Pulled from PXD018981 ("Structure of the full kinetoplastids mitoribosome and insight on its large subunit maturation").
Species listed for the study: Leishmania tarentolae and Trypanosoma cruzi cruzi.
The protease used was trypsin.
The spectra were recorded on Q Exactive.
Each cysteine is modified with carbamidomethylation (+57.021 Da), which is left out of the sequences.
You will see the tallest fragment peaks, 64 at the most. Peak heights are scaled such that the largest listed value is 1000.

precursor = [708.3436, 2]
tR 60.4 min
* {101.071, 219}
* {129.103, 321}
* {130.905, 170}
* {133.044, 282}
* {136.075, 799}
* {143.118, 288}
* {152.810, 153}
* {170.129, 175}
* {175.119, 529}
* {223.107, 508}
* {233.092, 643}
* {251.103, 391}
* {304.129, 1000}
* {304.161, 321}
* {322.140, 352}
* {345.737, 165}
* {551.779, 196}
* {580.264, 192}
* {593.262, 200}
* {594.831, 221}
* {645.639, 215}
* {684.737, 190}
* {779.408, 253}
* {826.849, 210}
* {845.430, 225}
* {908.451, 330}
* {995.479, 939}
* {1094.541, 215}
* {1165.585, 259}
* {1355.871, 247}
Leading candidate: YSAVSEAKFEER (0.99)
PTMs: none | Theoretical neutral mass: 1414.6729 Da | Mass error: -0.1 ppm | Bond coverage: 8 of 11 | From protein: Uncharacterized protein (LtaPh_3315600, A0A640KQV2) | Species: Leishmania tarentolae | Precursor neutral mass: 1414.673 Da | Stretches of unproven order: Y1-S2, A7-K8, F9-E10
Assignments: 175.119 y1 | 304.161 y2 | 580.264 y4 | 779.408 y6 | 908.451 y7 | 995.479 y8 | 1094.541 y9 | 1165.585 y10 | 251.103 b2 | 322.140 b3 | 233.092 b2-H2O | 304.129 b3-H2O | 223.107 a2 | 136.075 imm Y